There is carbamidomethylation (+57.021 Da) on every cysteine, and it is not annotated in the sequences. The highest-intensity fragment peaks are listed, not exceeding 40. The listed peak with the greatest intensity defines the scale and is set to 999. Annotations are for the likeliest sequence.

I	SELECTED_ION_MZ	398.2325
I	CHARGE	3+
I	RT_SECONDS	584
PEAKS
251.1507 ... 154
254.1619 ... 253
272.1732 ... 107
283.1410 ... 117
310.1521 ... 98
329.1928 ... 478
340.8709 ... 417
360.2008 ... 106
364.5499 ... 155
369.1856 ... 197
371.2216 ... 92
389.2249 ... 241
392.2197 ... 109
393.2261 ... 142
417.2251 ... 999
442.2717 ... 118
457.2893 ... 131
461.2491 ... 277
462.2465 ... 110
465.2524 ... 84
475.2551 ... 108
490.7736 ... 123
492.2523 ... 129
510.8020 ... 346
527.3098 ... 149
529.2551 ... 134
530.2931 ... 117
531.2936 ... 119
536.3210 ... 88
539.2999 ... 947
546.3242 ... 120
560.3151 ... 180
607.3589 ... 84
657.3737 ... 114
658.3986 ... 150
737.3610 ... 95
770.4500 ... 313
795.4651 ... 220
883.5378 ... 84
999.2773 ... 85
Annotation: 254.1619: y(2)-H2O+ | 272.1732: y(2)+ | 310.1521: b(3)+ | 329.1928: y(3)+ | 340.8709: y(9)+++ | 364.5499: y(10)+++ | 442.2717: y(8)++ | 457.2893: y(4)+ | 510.8020: y(9)++ | 536.3210: b(5)+ | 546.3242: y(10)++ | 607.3589: b(6)+ | 657.3737: y(6)+ | 770.4500: y(7)+ | 883.5378: y(8)+
Candidate sequences:
* TAHILAEKGPR 99%
Chemical formula: C52H89N17O15 | Precursor mass error: +2.7 ppm | Explained intensity: 36% | Cleavages seen: 9 of 10 | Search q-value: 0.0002 | Protein match: Pyruvate carboxylase (pyc, Q1D5L2) | Organism: Myxococcus xanthus | Observed mass: 1191.676 Da

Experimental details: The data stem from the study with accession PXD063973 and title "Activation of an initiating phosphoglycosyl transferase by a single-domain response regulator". This sample is of Myxococcus xanthus DK 1622 origin. Sample conditions: strain: DK1622 background; material: cells. Peptides were generated by digestion with trypsin. Fragmentation was carried out by HCD, with Orbitrap Exploris 480 as the instrument.